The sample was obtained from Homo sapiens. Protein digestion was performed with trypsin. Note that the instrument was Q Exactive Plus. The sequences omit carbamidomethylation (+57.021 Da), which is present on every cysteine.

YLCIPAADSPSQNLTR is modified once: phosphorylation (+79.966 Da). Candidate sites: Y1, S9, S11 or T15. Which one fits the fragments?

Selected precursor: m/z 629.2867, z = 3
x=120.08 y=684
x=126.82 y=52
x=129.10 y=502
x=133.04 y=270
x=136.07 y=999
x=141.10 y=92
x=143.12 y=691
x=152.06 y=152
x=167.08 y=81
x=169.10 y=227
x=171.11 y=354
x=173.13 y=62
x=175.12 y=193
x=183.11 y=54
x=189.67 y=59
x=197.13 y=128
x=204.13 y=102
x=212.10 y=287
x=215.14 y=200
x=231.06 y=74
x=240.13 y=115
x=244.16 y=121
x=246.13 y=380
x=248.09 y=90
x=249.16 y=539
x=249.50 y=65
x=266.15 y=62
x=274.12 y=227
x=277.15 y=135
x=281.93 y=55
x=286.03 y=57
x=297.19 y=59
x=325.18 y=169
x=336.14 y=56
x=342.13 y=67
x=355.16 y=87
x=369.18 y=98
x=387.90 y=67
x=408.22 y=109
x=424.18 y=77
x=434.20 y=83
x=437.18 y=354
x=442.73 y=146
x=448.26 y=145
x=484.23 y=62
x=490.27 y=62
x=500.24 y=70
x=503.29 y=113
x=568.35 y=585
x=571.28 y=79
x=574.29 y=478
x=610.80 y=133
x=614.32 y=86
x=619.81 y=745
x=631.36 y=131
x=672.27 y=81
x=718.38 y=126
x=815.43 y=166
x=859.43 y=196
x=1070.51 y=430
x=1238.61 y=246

Ion evidence (y7^2 at 408.22, y6 at 718.38 and y7 at 815.43) fits S9, not S11. Looking at y5 at 631.36, y6 at 718.38 and y7 at 815.43, the match is with S9, not with T15. Evidence: b2 at 277.15 and b3 at 437.18. Fits S9. Does not fit Y1. YLCIPAADS[+79.9663]PSQNLTR, modified at S9.

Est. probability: 0.99
Fragment assignments:
175.12: y1
503.29: y4
631.36: y5
718.38: y6
815.43: y7
408.22: y7^2
277.15: b2
437.18: b3
614.32: y5-17
442.73: y8-98^2
500.24: y9-98^2
571.28: y11-98^2
1238.61: y12-98
619.81: y12-98^2
249.16: a2
240.13: PAA internal
355.16: PAAD internal
133.04: imm(C(cam))
136.07: imm(Y)